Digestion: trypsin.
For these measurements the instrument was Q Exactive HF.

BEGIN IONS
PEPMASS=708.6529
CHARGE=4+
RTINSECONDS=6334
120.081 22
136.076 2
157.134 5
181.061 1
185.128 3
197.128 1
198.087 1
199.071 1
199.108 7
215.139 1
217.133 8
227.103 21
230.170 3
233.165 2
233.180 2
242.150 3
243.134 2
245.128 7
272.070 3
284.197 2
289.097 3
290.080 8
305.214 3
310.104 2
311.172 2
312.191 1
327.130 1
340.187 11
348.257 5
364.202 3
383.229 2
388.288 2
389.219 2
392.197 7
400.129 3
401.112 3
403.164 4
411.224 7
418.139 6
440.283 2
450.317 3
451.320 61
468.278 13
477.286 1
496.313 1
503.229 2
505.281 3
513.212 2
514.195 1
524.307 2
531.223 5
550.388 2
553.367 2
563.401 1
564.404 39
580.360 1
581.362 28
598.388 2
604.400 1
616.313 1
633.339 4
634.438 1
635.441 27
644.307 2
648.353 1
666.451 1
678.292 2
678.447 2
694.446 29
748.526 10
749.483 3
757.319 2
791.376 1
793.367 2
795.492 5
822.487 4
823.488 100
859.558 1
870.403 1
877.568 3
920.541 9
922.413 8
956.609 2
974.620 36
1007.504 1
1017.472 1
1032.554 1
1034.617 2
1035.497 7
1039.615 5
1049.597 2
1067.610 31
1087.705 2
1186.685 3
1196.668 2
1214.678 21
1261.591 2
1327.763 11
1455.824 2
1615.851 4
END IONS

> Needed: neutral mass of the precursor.
2830.582 Da [(m/z − 1.00728) × 4].

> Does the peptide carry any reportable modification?
Reportable modification: yes; a TMTpro tag on the N-terminus, carbamidomethylation on C10 and a TMTpro tag on K18.

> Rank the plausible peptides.
[TMTpro]-YILEPFFIQC[Carbamidomethyl]EIPELAIK[TMTpro], firm, 99%

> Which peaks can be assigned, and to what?
120.08 imm. F
136.08 imm. Y
157.13 internal LA-CO
185.13 internal LA
199.11 internal EP-CO
215.14 internal LE-CO
217.13 internal PF-CO
227.10 internal EP
242.15 internal IQ
243.13 internal LE
245.13 internal PF
272.07 internal C[Carbamidomethyl]E-H2O
289.10 internal QC[Carbamidomethyl]
290.08 internal C[Carbamidomethyl]E
305.21 intact tag
340.19 internal LEP
389.22 internal FIQ
392.20 internal PFF
400.13 internal QC[Carbamidomethyl]E-H2O
403.16 internal C[Carbamidomethyl]EI
411.22 internal PELA
418.14 internal QC[Carbamidomethyl]E
440.28 a1
451.32 y1
468.28 b1
505.28 internal PFFI
524.31 internal PELAI
531.22 internal IQC[Carbamidomethyl]E
553.37 a2
564.40 y2
581.36 b2
633.34 internal PFFIQ
635.44 y3
666.45 a3
694.45 b3
748.53 y4
793.37 internal PFFIQC[Carbamidomethyl]
795.49 a4
823.49 b4
859.56 y5-H2O
877.57 y5
920.54 b5
956.61 y6-H2O
974.62 y6
1039.62 a6
1049.60 b6-H2O
1067.61 b6
1087.71 y7
1186.69 a7
1196.67 b7-H2O
1214.68 b7
1327.76 b8
1455.82 b9
1615.85 b10

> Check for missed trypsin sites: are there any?
The peptide contains none.

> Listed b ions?
b1, b2, b3, b4, b5, b6, b7, b8, b9 and b10.